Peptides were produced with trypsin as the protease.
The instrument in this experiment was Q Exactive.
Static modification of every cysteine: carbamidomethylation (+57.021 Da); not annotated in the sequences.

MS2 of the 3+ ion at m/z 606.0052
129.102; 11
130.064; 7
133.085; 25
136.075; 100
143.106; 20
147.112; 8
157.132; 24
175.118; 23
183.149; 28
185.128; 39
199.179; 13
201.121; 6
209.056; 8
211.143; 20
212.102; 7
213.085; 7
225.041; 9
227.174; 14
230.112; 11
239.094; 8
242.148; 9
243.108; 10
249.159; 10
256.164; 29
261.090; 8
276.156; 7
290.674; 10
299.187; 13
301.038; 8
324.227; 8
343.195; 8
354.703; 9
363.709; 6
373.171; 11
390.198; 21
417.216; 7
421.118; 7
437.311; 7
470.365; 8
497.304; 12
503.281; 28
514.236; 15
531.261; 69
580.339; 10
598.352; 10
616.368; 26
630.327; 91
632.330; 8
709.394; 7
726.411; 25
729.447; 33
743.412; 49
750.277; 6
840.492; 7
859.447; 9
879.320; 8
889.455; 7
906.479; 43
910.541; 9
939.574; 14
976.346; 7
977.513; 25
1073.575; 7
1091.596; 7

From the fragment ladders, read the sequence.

From precursor m/z 606.0052 and charge 3+, the neutral mass comes to 1814.994 Da.

y series read C-terminus first; origin at water plus a proton (19.018):
y1 175.118: +156.100 = R
y3 417.216: +242.098 = a gap consistent with N + Q
y4 531.261: +114.045 = N
y5 630.327: +99.066 = V
y6 743.412: +113.085 = L/I
y7 906.479: +163.067 = Y
y8 977.513: +71.034 = A
From the final y ion to the whole peptide (MH+): 838.49 = a gap, left open

b series (read from the N-terminus; start 1.007, a proton):
b2 185.128: +184.121 = a gap consistent with A + L/I
b3 256.164: +71.036 = A
b5 497.304: +241.140 = a gap consistent with L/I + Q
b6 598.352: +101.048 = T
b7 726.411: +128.059 = Q
b9 910.541: +184.130 = a gap consistent with A + L/I

Between the cleavages of b 726.411 and y 977.513, by the precursor mass: 113.08 = L/I

Result: [184.121]A[241.140]TQLAYLVN[242.098]R, incomplete where a mass is shown. L is written for L/I.

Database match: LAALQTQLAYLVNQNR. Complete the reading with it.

184.121: LA, 184.121 by calculation
241.140: LQ, 241.143 by calculation
242.098: QN, 242.102 by calculation
Whole peptide: calculated 1815.000 Da, measured 1814.994.

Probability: 0.99
Peaks accounted for: 175.118 y1, 417.216 y3, 531.261 y4, 630.327 y5, 743.412 y6, 906.479 y7, 977.513 y8, 185.128 b2, 256.164 b3, 497.304 b5, 598.352 b6, 726.411 b7, 910.541 b9, 514.236 y4-NH3, 889.455 y7-NH3, 1073.575 y9-NH3, 580.339 b6-H2O, 709.394 b7-NH3, 157.132 a2, 212.102 internal QT-H2O, 230.112 internal QT, 242.148 internal LQ, 243.108 internal NQ, 343.195 internal LQT, 136.075 imm. Y
Looks chimeric with: MECSLEEPLILINEK, charge 3, m/z 606.64; its peaks: 147.112 y1, 261.090 b2, 276.156 y2, 390.198 y3, 421.118 b3, 503.281 y4, 729.447 y6, 750.277 b6, 879.320 b7